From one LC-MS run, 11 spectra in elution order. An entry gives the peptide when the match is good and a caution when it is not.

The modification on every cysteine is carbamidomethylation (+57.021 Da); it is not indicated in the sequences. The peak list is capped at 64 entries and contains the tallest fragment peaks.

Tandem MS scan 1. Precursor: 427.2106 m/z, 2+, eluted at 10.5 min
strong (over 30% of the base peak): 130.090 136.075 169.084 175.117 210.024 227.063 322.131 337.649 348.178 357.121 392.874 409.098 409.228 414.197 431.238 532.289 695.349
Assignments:
175.117: y(1)+
431.238: y(4)+
532.289: y(5)+
695.349: y(6)+
348.178: y(6)++
136.075: imm. Y
Proposed sequence: TGYTNAAR
Probability: 0.85

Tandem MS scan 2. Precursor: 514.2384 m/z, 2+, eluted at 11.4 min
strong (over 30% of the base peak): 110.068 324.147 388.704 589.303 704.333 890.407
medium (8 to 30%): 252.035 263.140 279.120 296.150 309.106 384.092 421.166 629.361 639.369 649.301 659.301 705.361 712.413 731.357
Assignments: no assignments
Proposed sequence: not identified

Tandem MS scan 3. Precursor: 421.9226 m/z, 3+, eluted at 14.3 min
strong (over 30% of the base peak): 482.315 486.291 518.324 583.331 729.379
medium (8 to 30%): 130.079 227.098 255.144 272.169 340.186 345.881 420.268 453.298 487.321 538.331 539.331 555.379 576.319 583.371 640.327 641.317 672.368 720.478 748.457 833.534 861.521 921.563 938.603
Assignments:
420.268: y(7)++
938.603: y(8)+
518.324: y(9)++
538.331: y(5)-NH3+
921.563: y(8)-NH3+
Proposed sequence: VEPVQRPAVIR
Probability: 0.80

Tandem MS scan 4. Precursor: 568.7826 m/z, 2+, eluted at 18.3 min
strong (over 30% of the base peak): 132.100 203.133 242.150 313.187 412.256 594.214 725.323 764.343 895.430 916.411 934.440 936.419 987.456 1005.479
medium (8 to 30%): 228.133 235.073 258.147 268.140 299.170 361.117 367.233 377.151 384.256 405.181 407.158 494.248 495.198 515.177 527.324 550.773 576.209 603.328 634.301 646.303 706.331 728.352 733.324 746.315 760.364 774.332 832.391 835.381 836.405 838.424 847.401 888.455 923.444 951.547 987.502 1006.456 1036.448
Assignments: no assignments
Proposed sequence: unidentified

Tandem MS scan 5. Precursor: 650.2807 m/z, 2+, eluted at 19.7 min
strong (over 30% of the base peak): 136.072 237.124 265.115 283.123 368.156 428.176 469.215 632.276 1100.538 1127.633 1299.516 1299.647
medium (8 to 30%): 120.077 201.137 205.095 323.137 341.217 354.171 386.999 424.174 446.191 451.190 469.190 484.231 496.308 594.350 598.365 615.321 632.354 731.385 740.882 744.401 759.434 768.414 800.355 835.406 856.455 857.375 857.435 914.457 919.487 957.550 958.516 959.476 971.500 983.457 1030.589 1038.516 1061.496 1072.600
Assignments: no assignments
Proposed sequence: no reliable match

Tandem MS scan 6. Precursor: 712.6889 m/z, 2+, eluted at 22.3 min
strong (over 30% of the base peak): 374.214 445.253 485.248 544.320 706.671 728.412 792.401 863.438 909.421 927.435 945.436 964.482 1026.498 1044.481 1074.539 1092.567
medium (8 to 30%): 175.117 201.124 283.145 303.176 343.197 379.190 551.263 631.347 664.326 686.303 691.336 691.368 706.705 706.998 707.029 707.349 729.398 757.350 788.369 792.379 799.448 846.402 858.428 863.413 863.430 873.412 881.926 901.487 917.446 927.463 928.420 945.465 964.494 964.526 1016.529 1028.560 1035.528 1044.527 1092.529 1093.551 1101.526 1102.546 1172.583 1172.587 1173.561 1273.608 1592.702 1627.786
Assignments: no assignments
Proposed sequence: no confident match
Several fragments fit a peptide of similar m/z: DRWDLATSVGATATM[Oxidation]VAAQR, 3+, precursor 712.69. Ions: y(2)+ 303.176, y(3)+ 374.214, y(4)+ 445.253, y(5)+ 544.320, y(7)+ 792.401, y(8)+ 863.438, b(8)+ 945.436, y(9)+ 964.482, y(10)+ 1035.528, b(10)+ 1101.526

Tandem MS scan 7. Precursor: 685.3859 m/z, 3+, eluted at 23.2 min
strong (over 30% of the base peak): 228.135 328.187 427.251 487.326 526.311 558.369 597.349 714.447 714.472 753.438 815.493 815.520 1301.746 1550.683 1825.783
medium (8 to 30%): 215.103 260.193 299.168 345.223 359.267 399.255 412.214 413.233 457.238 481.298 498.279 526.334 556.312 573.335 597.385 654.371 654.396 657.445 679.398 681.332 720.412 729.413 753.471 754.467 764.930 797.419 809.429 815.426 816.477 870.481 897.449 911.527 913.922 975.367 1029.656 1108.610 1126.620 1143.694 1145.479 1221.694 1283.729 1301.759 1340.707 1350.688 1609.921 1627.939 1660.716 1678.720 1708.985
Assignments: no assignments
Proposed sequence: unknown

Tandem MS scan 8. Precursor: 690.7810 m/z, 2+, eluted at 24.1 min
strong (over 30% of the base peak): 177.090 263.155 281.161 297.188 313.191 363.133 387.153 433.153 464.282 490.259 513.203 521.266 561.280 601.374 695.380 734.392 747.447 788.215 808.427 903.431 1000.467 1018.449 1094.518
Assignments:
903.431: y(7)+
1018.449: y(8)+
788.215: b(6)+
1000.467: y(8)-H2O+
Proposed sequence: CDSDM[Oxidation]YTLGFR
Probability: 0.60

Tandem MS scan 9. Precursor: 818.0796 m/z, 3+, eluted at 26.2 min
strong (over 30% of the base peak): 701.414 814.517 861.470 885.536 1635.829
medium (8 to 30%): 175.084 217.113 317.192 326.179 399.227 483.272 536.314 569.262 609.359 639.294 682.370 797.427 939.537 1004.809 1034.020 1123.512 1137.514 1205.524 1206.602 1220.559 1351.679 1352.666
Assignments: no assignments
Proposed sequence: unidentified

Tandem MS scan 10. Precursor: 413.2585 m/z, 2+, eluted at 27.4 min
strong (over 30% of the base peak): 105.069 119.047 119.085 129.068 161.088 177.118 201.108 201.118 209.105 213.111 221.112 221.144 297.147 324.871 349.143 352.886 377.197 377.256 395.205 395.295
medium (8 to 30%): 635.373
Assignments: no assignments
Proposed sequence: no reliable match

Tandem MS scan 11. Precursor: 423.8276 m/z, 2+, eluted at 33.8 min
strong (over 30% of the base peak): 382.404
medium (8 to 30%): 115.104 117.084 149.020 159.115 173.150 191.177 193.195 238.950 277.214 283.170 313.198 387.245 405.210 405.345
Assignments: no assignments
Proposed sequence: none found

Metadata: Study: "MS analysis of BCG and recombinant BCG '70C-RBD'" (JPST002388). The study checks expression of a recombinant fusion protein (MPB70 C-terminal region with the SARS-CoV-2 spike receptor-binding domain) in Mycobacterium bovis BCG. Culture filtrate and cell lysate of parental BCG and recombinant BCG 70C-RBD were separated by SDS-PAGE, and bands near 40 and 60 kDa were analysed by LC-MS/MS. Proteolysis was carried out with trypsin. Mass spectrometer used: TripleTOF 5600.